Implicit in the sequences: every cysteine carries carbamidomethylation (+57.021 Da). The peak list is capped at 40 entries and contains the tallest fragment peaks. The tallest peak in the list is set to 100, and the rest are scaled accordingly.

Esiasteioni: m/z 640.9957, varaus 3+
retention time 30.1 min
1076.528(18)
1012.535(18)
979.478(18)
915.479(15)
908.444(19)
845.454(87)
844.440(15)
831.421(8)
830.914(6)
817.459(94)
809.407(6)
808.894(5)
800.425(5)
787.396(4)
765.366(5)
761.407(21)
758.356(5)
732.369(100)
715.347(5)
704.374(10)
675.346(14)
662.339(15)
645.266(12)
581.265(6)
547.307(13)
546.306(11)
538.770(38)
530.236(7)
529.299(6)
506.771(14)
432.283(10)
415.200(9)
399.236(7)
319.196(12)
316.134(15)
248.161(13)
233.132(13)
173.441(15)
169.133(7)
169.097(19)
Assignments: int. PA (169.097), y2 (248.161), int. PAM(ox) (316.134), y3 (319.196), b3 (399.236), int. PAM(ox)V (415.200), y4 (432.283), y10-CH4SO(2+) (506.771), y5-H2O (529.299), y10(2+) (538.770), b4 (546.306), y5 (547.307), y6 (662.339), b5 (675.346), a6 (704.374), b6-NH3 (715.347), b6 (732.369), y7 (761.407), y15-H2O(2+) (809.407), a7 (817.459), y8-CH4SO (844.440), b7 (845.454), y8 (908.444), y9-CH4SO (915.479), y9 (979.478), y10-CH4SO (1012.535), y10 (1076.528)
Candidate sequences:
#1 REIFEGLPAM(ox)VDDIATK [0.99]
PTMs: oxidation on M10; Calculated monoisotopic mass: 1919.9663 Da; Mass error: -0.5 ppm; Intensity explained: 87%; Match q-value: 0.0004; From protein: FAD dependent oxidoreductase (fixC, D5REM2); Location: 375-391; Protein's organism: Fusobacterium nucleatum; Precursor neutral mass: 1919.965 Da; Order taken from the database: R1-I3, T16-K17

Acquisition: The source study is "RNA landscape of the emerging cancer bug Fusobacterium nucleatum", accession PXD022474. The material is from Fusobacterium nucleatum subsp. nucleatum ATCC 23726. Sample details: strain: ATCC 23726. Proteolysis: trypsin. Recorded with HCD fragmentation (instrument: Orbitrap Fusion).